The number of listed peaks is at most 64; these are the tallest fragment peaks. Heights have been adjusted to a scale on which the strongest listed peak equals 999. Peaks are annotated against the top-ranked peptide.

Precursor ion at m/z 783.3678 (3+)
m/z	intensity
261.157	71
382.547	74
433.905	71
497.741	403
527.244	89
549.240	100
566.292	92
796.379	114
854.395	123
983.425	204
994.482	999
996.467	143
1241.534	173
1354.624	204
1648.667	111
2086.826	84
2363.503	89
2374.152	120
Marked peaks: 994.482 is y10 | 497.741 is y10++ | 983.425 is b12 | 1354.624 is b16 | 1241.534 is b15 | 854.395 is b11 | 796.379 is y8 | 549.240 is b13++ | 566.292 is y6 | 527.244 is b6 | 261.157 is y3
Peptide call: AGFGGHGAGAAENSGLPTETTGFGGK
Estimated confidence: highly likely, 90%
Elemental formula: C100H150N30O36
Calculated mass: 2347.0829 Da
Backbone bonds with an ion: 9 of 25
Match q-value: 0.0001
From protein: ATP-dependent RNA helicase glh-4 (glh-4, O76743)
Residues: 274-299
Protein's organism: Caenorhabditis elegans
Neutral mass: 2347.082 Da
Order taken from the database: A1-H6, G7-A11, S14-G15, P17-T18, E19-T20, T21-F23, G24-K26

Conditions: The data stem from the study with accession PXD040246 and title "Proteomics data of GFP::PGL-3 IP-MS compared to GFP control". The sample comes from Caenorhabditis elegans. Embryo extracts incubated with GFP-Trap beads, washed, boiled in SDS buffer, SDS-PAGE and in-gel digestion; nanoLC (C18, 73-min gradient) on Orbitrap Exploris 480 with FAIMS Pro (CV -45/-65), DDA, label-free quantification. Conditions of this sample: material: embryos; treatment: heat stress (26 °C); extract: GFP-Trap immunoprecipitation. Digest: trypsin. Acquisition details: instrument Orbitrap Exploris 480, fragmentation HCD.